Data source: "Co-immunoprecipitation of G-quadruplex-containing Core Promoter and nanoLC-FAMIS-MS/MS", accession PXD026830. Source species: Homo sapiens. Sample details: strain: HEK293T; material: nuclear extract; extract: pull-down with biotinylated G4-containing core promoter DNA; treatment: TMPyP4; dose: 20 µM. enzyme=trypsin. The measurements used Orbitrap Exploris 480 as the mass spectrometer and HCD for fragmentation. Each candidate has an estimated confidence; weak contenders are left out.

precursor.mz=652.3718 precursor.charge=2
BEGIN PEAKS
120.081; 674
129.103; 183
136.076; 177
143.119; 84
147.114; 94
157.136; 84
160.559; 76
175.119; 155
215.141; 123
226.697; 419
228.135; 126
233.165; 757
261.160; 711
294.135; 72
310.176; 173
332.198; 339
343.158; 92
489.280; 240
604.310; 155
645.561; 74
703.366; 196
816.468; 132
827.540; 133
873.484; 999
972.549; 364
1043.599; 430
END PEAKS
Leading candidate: FLAVGLVDNTVR
Match confidence: firm
Competing matches: none close
PTMs: none
Formula: C59H98N16O17
Monoisotopic mass: 1302.7296 Da
Matched intensity: 75%
Organism: Homo sapiens
Observed mass: 1302.729 Da
Residues the ladder does not order: F1-L2, N9-V11
Peak labels: 175.119 y1 | 489.280 y4 | 604.310 y5 | 703.366 y6 | 816.468 y7 | 873.484 y8 | 972.549 y9 | 1043.599 y10 | 261.160 b2 | 332.198 b3 | 233.165 a2 | 228.135 int. AVG | 120.081 imm(F)